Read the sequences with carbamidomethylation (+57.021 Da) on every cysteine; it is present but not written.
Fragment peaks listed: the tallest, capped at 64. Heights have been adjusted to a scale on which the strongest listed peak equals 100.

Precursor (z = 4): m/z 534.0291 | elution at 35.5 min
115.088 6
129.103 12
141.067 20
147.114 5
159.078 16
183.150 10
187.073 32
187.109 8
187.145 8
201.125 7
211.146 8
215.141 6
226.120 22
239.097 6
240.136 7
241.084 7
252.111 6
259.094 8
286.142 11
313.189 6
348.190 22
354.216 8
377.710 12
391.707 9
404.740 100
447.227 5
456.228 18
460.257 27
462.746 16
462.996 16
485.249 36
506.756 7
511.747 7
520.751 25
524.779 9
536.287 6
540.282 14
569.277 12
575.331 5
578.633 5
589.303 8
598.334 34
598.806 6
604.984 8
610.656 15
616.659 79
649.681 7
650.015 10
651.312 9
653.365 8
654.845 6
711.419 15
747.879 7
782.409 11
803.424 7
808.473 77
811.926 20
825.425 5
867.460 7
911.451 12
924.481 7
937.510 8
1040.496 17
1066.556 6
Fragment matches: [(147.114, "y1+ +K"), (348.190, "y3+ +NS"), (485.249, "y4+ +H"), (598.334, "y5+ +L"), (711.419, "y6+ +L"), (808.473, "y7+ +P"), (404.740, "y7++"), (937.510, "y8+ +E"), (1066.556, "y9+ +E"), (654.845, "y11++ +LE"), (747.879, "y13++ +AD"), (811.926, "y14++ +K"), (924.481, "y16++ +PQ"), (616.659, "y16+++"), (462.746, "y16++++"), (649.681, "y17+++ +V"), (187.073, "b2+ +AD"), (286.142, "b3+ +V"), (129.103, "y1-H2O+"), (460.257, "y8-H2O++"), (524.779, "y9-H2O++"), (589.303, "y10-H2O++"), (159.078, "a2+"), (183.150, "int PL-CO"), (211.146, "int PL"), (226.120, "int PQ"), (241.084, "int EE-H2O"), (252.111, "int HN"), (259.094, "int EE"), (354.216, "int PQK"), (540.282, "int PQKAD"), (575.331, "int PLLHN"), (653.365, "int PQKADL"), (462.996, "y16++++ iso1"), (650.015, "y17+++ iso1")]
ID: ADVPQKADLEEEPLLHNSK 99%
Elemental formula: C92H149N25O33 | Mass error: +5.8 ppm | Explained intensity: 71% | Bonds covered: 13 of 18 | Protein: Coiled-coil domain-containing protein 74B (CCDC74B, Q96LY2) | Location: 198-216 | Species: Homo sapiens | Measured neutral mass: 2132.087 Da | Residues whose order the peaks leave open: A1-D2, P4-Q5, A7-D8, L9-E10, N17-S18

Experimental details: The sample material stems from Homo sapiens. Protease used: trypsin. The experiment used HCD for fragmentation.